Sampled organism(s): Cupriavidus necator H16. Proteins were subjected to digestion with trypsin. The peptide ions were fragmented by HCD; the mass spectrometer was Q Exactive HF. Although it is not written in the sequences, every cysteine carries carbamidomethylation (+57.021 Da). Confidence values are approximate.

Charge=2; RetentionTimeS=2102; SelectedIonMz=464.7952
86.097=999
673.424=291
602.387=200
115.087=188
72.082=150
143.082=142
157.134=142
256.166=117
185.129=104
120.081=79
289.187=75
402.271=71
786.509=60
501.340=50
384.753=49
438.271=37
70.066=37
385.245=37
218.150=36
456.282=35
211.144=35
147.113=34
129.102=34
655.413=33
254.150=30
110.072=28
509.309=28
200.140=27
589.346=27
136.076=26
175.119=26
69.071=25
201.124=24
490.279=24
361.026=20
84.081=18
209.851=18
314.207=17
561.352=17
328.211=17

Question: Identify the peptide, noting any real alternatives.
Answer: AAIATVLAAK - 99%

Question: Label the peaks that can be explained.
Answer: y1 = 147.113 | y2 = 218.150 | y3 = 289.187 | y4 = 402.271 | y5 = 501.340 | y6 = 602.387 | y7 = 673.424 | y8 = 786.509 | b2 = 143.082 | b3 = 256.166 | y1-H2O = 129.102 | y2-H2O = 200.140 | y2-NH3 = 201.124 | y4-NH3 = 385.245 | y7-H2O = 655.413 | y7-H2O²⁺ = 328.211 | y8-H2O²⁺ = 384.753 | b6-H2O = 509.309 | a2 = 115.087 | p-NH3²⁺ = 456.282 | internal-AI-CO = 157.134 | internal-AI = 185.129 | internal-TVL = 314.207 | imm. V = 72.082 | imm. K-NH3 = 84.081 | imm. L/I = 86.097

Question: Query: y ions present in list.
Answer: y1, y2, y3, y4, y5, y6, y7 and y8.

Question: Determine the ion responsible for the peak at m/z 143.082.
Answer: The annotation at m/z 143.082 is b2, which stands for the first 2 residues (AA), charge 1+.

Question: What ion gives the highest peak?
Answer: m/z 86.097 is assigned as imm. L/I, that is, the immonium ion of leucine or isoleucine.

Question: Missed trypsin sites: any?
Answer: None present.